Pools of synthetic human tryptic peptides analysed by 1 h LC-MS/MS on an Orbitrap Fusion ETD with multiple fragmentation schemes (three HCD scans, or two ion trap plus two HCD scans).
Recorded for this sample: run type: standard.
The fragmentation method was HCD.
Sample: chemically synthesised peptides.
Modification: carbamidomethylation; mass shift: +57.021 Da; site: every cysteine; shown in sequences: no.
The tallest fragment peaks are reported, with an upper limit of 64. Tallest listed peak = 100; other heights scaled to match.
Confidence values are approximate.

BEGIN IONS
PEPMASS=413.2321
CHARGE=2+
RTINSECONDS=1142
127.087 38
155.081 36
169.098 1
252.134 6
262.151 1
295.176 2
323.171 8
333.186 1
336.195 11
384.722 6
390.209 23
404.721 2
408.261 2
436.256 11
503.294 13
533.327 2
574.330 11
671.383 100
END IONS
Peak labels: 262.15 y2, 333.19 y3, 390.21 y4, 503.29 y5, 574.33 y6, 671.38 y7, 336.20 y7^2, 384.72 y8^2, 155.08 b2, 252.13 b3, 323.17 b4, 436.26 b5, 127.09 a2, 295.18 a4, 408.26 a5, 404.72 prec-NH3^2, 169.10 internal PA
Putative IDs:
  GPPALGASR (99%)
Modified residues: none
Precursor error: -1.0 ppm
Bond coverage: 7 of 8
Order not shown by the fragments: S8-R9